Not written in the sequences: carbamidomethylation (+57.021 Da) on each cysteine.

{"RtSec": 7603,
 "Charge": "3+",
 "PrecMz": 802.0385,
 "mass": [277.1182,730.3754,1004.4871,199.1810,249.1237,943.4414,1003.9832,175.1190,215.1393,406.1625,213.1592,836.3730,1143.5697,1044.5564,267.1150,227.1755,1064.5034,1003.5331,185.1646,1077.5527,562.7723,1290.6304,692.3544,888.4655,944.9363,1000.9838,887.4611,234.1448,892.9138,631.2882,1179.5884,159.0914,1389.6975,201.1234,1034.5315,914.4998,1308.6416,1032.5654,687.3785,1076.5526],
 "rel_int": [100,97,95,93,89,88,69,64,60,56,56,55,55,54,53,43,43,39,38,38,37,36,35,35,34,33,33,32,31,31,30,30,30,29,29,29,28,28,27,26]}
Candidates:
1. FEEITLCGSSHGGYIAMNYVR	0.90
Modified residues: only the fixed ones; Formula: C105H158N28O33S2; Calculated mass: 2403.0988 Da; Mass error: -2.1 ppm; Share of listed intensity explained: 32%; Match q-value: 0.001; From protein: Serine aminopeptidase S33 domain-containing protein (aq_1571, O67515); Location: 73-93; Protein's organism: Aquifex aeolicus; Measured neutral mass: 2403.094 Da
Peak annotations: y1 = 175.1190, a2 = 249.1237, b2 = 277.1182, b3 = 406.1625, b11²⁺ = 631.2882, y15²⁺ = 836.3730, y16²⁺ = 892.9138, y17²⁺ = 943.4414, y19²⁺ = 1064.5034, y10 = 1143.5697

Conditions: The sample is from Aquifex aeolicus. Sample conditions: strain: VF5; material: cells; medium: SME mineral medium with thiosulfate under H2/CO2; time: late exponential phase; extract: total protein extract (5% SDS), S-Trap digestion. Protein digestion was performed with trypsin. Instrument = Q Exactive; fragmentation = HCD.